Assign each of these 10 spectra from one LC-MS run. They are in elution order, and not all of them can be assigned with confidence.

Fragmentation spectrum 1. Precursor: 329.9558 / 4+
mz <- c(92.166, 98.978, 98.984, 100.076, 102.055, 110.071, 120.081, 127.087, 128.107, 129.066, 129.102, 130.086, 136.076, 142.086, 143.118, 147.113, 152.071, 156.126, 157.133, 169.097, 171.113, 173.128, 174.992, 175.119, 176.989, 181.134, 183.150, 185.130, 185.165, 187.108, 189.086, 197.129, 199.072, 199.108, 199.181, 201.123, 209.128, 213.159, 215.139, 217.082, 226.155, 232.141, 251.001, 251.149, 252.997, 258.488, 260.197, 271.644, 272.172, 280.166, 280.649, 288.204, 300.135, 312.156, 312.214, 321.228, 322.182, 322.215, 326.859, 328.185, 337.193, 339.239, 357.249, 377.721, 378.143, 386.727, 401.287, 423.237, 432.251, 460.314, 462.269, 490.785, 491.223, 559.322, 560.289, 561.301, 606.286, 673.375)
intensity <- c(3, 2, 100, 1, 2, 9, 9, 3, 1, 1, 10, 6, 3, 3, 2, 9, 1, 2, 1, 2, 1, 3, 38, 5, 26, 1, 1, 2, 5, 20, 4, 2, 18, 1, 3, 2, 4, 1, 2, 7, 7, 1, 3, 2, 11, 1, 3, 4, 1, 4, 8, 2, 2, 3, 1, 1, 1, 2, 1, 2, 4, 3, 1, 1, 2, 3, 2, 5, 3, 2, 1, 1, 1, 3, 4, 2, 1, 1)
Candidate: KPIPEEHLILK
Confidence: strong, 90%
Monoisotopic mass: 1315.7864 Da
Intensity explained: 15%
Order taken from the database: K1-P2, P4-E6, H7-I9
Assigned peaks: imm(E) (102.055), imm(H) (110.071), y1-H2O (129.102), y1-NH3 (130.086), y1 (147.113), b2-NH3 (209.128), b2 (226.155), y2 (260.197), y5(2+) (312.214), b3-H2O (321.228), b3-NH3 (322.215), y8(3+) (326.859), b3 (339.239), y7-H2O(2+) (432.251)

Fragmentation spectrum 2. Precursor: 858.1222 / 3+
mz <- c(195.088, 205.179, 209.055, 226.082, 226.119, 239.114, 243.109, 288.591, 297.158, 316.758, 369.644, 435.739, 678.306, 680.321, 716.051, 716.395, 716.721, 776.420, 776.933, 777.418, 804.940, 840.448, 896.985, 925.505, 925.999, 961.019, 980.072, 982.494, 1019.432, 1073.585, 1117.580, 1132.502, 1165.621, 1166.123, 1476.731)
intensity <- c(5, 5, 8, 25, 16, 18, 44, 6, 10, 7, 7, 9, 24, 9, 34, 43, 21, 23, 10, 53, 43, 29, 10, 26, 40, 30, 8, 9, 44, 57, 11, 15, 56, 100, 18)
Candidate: NQPSPQAGLAGPGPAGYGAARPTIPAR
Confidence: strong, 90%
Monoisotopic mass: 2571.3306 Da
Intensity explained: 64%
Order taken from the database: N1-Q2, P3-S4, P5-Q6, P12-R27
Assigned peaks: b2-NH3 (226.082), AGP internal (226.119), b2 (243.109), PQA internal (297.158), y16(2+) (776.420), y25(3+) (777.418), y17(2+) (804.940), y18(2+) (840.448), y19(2+) (896.985), y20(2+) (925.505), y20(2+) M+1 (925.999), y21(2+) (961.019), y23(2+) (1073.585), y25(2+) (1165.621), y25(2+) M+1 (1166.123)

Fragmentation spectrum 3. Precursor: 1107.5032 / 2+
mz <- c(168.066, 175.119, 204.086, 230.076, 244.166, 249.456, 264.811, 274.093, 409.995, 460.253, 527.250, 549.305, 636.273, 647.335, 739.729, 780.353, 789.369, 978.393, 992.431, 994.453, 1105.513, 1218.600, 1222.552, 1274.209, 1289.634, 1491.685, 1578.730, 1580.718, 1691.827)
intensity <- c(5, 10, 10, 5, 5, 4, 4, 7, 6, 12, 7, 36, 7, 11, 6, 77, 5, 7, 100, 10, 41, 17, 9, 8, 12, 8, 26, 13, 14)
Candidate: STSSC[+57.0215]ISSDALLPDPYESER
Confidence: strong, 90%
Monoisotopic mass: 2212.9794 Da
Intensity explained: 68%
Order taken from the database: S1-C5, S8-D9, P13-D14, P15-E19
Assigned peaks: y1 (175.119), b6 (636.273), y6 (780.353), b10-H2O (978.393), y8 (992.431), y9 (1105.513), y10 (1218.600), b12 (1222.552), y11 (1289.634), y13 (1491.685), y14 (1578.730), y15 (1691.827)

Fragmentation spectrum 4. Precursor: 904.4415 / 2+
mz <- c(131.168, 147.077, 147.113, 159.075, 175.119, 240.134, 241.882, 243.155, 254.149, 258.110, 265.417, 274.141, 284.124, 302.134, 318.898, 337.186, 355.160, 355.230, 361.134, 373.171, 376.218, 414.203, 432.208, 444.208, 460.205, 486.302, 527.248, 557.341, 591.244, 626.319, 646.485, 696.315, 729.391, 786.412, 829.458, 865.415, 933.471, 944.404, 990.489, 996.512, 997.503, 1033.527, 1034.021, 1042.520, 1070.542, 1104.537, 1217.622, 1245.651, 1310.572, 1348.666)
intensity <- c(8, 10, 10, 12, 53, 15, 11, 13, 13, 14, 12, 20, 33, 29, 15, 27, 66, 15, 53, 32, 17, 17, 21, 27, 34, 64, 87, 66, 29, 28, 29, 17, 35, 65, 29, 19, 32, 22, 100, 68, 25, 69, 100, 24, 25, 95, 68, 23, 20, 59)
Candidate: ASSDVMLNGFGGDAPTLR
Confidence: very strong, 99%
Monoisotopic mass: 1806.8570 Da
Intensity explained: 48%
Order taken from the database: A1-S2, S3-D4, G12-D13, P15-L17
Assigned peaks: b2 (159.075), y1 (175.119), DAP internal (284.124), SDV internal (302.134), b4 (361.134), a5 (432.208), b5 (460.205), y4 (486.302), y5 (557.341), b6 (591.244), y7 (729.391), y8 (786.412), y9 (933.471), y10 (990.489), y11 (1104.537), y12 (1217.622), y13 (1348.666)

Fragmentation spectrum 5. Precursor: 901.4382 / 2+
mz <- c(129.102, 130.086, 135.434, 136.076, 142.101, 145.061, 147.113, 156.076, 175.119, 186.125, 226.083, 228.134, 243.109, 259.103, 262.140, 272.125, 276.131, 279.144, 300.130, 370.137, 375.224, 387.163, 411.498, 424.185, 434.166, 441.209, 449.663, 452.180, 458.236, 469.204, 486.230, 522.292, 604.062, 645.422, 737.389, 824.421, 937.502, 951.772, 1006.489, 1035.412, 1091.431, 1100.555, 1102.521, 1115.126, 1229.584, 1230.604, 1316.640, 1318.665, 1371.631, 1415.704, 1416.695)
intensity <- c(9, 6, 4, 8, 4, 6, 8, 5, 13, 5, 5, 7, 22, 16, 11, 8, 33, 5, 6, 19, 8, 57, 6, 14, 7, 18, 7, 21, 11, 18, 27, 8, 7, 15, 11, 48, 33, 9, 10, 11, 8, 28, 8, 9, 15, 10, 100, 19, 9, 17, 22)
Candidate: SGNQVSEYISNTFLDK
Confidence: very strong, 99%
Monoisotopic mass: 1800.8530 Da
Intensity explained: 64%
Order taken from the database: S1-G2, S6-E7, N11-T12
Assigned peaks: y1-H2O (129.102), y1-NH3 (130.086), imm(Y) (136.076), b2 (145.061), y1 (147.113), QV internal (228.134), NQ internal (243.109), b3 (259.103), y2 (262.140), GNQ internal (300.130), b4-NH3 (370.137), y3 (375.224), b4 (387.163), a5 (458.236), b5-NH3 (469.204), b5 (486.230), y4 (522.292), y6 (737.389), y7 (824.421), y8 (937.502), y9 (1100.555), y11 (1316.640), y12 (1415.704), y12 M+1 (1416.695)

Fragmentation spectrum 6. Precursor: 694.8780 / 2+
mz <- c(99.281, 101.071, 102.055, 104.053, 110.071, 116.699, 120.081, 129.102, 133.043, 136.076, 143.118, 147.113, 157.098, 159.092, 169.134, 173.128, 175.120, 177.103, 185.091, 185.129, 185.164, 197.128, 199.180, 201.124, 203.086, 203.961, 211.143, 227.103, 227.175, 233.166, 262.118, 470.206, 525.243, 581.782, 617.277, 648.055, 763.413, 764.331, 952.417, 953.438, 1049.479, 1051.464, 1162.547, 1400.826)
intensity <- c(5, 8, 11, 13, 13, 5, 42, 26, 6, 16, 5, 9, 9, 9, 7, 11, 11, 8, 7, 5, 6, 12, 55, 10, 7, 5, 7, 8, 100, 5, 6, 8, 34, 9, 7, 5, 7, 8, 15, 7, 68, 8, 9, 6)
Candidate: LLLPSTFFC[+57.0215]YK
Confidence: strong, 90%
Monoisotopic mass: 1387.7210 Da
Intensity explained: 68%
Order taken from the database: S5-T6, C9-Y10
Assigned peaks: imm(F) (120.081), y1-H2O (129.102), imm(C(cam)) (133.043), imm(Y) (136.076), y1 (147.113), PS-CO internal (157.098), PS internal (185.091), a2 (199.180), LP internal (211.143), b2 (227.175), y3 (470.206), y8(2+) (525.243), y9(2+) (581.782), y4 (617.277), y5 (764.331), y7 (952.417), y8 (1049.479), y9 (1162.547)

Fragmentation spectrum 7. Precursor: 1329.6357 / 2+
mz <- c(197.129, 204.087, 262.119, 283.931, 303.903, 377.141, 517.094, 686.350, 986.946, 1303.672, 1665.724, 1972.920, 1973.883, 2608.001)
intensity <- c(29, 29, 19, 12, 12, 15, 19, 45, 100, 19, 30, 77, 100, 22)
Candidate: NFDPVLPPLPDNIDEDFEEESVK
Confidence: weak, 60%
Assigned peaks: PV internal (197.129), b2 (262.119), b3 (377.141), b6 (686.350), y17(2+) (986.946), y14 (1665.724), y17 (1972.920)

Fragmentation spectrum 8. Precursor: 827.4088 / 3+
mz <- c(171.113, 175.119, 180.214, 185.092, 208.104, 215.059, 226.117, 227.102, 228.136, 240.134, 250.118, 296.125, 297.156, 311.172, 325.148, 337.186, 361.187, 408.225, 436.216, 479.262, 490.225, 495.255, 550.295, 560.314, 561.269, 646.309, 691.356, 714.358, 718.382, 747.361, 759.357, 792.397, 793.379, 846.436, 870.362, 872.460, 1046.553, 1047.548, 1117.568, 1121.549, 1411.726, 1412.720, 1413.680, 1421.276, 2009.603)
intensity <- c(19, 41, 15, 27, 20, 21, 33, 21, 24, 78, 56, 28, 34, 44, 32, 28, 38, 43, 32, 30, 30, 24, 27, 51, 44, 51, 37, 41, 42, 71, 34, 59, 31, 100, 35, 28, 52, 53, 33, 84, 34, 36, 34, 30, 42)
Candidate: QAADM[+15.9949]ILLDDNFASIVTGVEEGR
Confidence: strong, 90%
Monoisotopic mass: 2479.1901 Da
Intensity explained: 32%
Order taken from the database: Q1-L7, D9-F12, S14-I15, G18-V19, E21-G22
Assigned peaks: y1 (175.119), y3 (361.187), y4 (490.225), y11-H2O(2+) (550.295), y6 (646.309), y7 (747.361), b7 (759.357), y8 (846.436), b8 (872.460), y10 (1046.553), y10 M+1 (1047.548), y11 (1117.568)

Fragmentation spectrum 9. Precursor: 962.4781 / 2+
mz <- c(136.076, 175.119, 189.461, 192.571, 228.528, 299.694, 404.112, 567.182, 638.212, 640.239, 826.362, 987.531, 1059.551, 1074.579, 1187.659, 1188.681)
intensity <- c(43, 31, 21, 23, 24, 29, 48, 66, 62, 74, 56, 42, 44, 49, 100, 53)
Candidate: [+42.0106]-MDDYAVLSDTELAAVLR
Confidence: strong, 90%
Monoisotopic mass: 1922.9295 Da
Intensity explained: 44%
Order taken from the database: M1-D3, Y4-A5, S8-L16
Assigned peaks: imm(Y) (136.076), y1 (175.119), b3 (404.112), b5 (638.212), y10 (1074.579), y11 (1187.659)

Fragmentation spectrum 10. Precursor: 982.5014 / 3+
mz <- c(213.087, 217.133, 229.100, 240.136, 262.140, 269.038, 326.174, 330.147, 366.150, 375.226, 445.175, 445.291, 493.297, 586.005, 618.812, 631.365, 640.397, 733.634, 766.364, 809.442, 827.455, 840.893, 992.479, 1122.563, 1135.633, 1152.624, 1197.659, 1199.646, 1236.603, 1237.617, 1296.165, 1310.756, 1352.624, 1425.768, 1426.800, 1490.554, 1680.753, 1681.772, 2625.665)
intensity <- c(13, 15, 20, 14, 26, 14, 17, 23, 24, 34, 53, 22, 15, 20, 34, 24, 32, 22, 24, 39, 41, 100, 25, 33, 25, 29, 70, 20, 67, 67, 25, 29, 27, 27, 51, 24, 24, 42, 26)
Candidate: SPDTSLLLPDLLPMTDPFGSTSDAVIDK
Confidence: strong, 90%
Monoisotopic mass: 2944.4627 Da
Intensity explained: 40%
Order taken from the database: S1-L8, P9-L11, P13-D16, P17-F18, G19-V25, D27-K28
Assigned peaks: y2 (262.140), PMT internal (330.147), y3 (375.226), PMTD internal (445.175), y12(2+) (618.812), b8-H2O (809.442), b8 (827.455), y16(2+) (840.893), y10 (992.479), b11 (1152.624), y12 (1236.603), y16 (1680.753)

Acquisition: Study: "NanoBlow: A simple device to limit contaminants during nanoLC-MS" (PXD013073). Taxon: Mus musculus. The study tests a simple gas-curtain device (NanoBlow) that keeps contaminant ions out of the mass spectrometer inlet during nanoLC-MS. A mouse brain tryptic digest was injected repeatedly at two peptide loads to follow contaminant build-up and peptide identifications over many injections. Experimental condition: material: brain tryptic digest; dose: 100 ng peptide injected. The protease here was trypsin. Data were collected with HCD fragmentation on Q Exactive.